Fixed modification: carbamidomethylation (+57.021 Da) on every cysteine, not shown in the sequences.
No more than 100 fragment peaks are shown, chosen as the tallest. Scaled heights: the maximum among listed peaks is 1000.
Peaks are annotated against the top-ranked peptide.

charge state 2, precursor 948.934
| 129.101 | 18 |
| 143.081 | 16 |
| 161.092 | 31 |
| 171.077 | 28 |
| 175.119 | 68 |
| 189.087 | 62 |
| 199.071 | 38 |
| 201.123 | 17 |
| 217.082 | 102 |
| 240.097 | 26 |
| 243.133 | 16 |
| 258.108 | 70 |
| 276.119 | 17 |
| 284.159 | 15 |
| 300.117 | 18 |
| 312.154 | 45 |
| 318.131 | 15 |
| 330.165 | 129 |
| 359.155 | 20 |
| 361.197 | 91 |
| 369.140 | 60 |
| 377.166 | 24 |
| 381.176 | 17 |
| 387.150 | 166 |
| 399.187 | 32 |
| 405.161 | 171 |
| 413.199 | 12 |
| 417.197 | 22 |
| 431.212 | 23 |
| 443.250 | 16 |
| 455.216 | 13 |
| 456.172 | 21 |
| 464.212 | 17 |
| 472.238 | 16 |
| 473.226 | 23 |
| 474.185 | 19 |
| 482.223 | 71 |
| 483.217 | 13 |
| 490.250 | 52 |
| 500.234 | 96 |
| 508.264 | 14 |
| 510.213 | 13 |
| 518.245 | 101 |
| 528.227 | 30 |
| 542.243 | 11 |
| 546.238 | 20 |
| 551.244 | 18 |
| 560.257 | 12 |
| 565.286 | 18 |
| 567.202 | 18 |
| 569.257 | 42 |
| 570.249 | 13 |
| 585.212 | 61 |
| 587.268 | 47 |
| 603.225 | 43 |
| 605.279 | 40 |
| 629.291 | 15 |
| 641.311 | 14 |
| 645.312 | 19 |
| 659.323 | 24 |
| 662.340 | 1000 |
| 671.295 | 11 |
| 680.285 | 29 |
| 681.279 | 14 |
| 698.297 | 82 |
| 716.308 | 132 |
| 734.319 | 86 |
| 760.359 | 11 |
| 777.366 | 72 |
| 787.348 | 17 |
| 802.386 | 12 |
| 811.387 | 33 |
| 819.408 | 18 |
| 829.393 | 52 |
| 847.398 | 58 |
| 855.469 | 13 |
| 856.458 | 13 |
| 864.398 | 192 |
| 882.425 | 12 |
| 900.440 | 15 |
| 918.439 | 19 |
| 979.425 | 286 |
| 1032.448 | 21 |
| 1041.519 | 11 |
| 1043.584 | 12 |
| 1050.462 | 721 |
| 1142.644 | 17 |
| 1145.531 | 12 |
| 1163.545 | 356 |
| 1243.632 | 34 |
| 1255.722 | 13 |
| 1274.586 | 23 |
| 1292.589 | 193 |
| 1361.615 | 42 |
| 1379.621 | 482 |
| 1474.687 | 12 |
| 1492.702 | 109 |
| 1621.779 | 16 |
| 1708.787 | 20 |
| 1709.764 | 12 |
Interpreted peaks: 175.12 [y1 +R], 361.20 [y2 +W], 508.26 [y3 +F], 565.29 [y4 +G], 662.34 [y5 +P], 777.37 [y6 +D], 864.40 [y7 +S], 979.43 [y8 +D], 1050.46 [y9 +A], 1163.55 [y10 +I], 1292.59 [y11 +E], 1379.62 [y12 +S], 1492.70 [y13 +L], 1708.79 [y15 +SE], 189.09 [b2 +ST], 276.12 [b3 +S], 405.16 [b4 +E], 518.25 [b5 +L], 605.28 [b6 +S], 734.32 [b7 +E], 847.40 [b8 +I], 918.44 [b9 +A], 645.31 [y5-NH3], 1032.45 [y9-H2O], 1145.53 [y10-H2O], 1274.59 [y11-H2O], 1361.62 [y12-H2O], 1474.69 [y13-H2O], 171.08 [b2-H2O], 258.11 [b3-H2O], 387.15 [b4-H2O], 500.23 [b5-H2O], 587.27 [b6-H2O], 716.31 [b7-H2O], 829.39 [b8-H2O], 161.09 [a2], 377.17 [a4], 490.25 [a5], 819.41 [a8], 199.07 [int(SE-H2O)], 201.12 [int(LS)], 217.08 [int(SE)], 243.13 [int(EL)], 300.12 [int(SDP)], 312.15 [int(SEL-H2O)], 318.13 [int(TSE)], 330.17 [int(SEL)], 417.20 [int(SELS)], 431.21 [int(TSEL)], 443.25 [int(LSEI)]
Likeliest peptide: STSELSEIADSDPGFWR
ID confidence: near certain
Modified residues: none; Matched intensity: 83%; Backbone bonds with an ion: 15 of 16; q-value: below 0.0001; Precursor neutral mass: 1895.853 Da; Order taken from the database: S1-T2

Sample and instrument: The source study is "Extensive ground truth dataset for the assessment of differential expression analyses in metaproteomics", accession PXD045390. Enzyme used for proteolysis: trypsin. Mass spectrometer: Orbitrap Exploris 480. Fragmentation method: HCD.